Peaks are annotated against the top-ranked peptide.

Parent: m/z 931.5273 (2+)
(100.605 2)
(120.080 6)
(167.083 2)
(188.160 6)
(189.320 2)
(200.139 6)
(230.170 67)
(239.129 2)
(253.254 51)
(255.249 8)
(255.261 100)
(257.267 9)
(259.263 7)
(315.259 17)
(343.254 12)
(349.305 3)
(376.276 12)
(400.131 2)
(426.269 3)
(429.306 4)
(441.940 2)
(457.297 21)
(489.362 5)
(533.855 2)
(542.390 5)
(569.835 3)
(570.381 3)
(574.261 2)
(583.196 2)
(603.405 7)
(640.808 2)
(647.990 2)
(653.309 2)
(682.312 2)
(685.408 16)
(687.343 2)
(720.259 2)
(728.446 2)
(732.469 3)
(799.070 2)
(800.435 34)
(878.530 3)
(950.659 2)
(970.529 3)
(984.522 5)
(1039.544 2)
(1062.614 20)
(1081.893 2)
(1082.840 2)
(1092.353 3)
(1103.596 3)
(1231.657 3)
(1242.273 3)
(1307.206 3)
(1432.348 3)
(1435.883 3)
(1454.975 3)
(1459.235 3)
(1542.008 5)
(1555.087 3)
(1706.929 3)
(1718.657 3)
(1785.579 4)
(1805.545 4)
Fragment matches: 120.080 [immonium F]; 230.170 [whole tag]; 315.259 [a1]; 343.254 [b1]; 376.276 [y1]; 429.306 [a2]; 457.297 [b2]; 489.362 [y2]; 542.390 [a3]; 570.381 [b3]; 574.261 [internal PSFQN]; 603.405 [y3]; 685.408 [b4]; 687.343 [internal PSFQNI]; 800.435 [b5]; 878.530 [y5]; 984.522 [b7]; 1062.614 [y7]
Interpretation: (tmt)-INIDDPSFQNIK(tmt) (prob. 0.99)
PTMs: a TMT 6/10/11-plex tag on the N-terminus and a TMT 6/10/11-plex tag on K12 | Theoretical neutral mass: 1861.0351 Da | Mass error: +2.7 ppm | Matched intensity: 46% | Bond coverage: 9 of 11 | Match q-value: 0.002 | Residues the ladder does not order: P6-S7, F8-Q9

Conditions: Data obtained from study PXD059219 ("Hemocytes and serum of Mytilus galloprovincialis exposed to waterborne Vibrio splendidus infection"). The sample under study is from Mytilus galloprovincialis. Peptides were generated by digestion with trypsin. The measurements were made on LTQ Orbitrap Elite.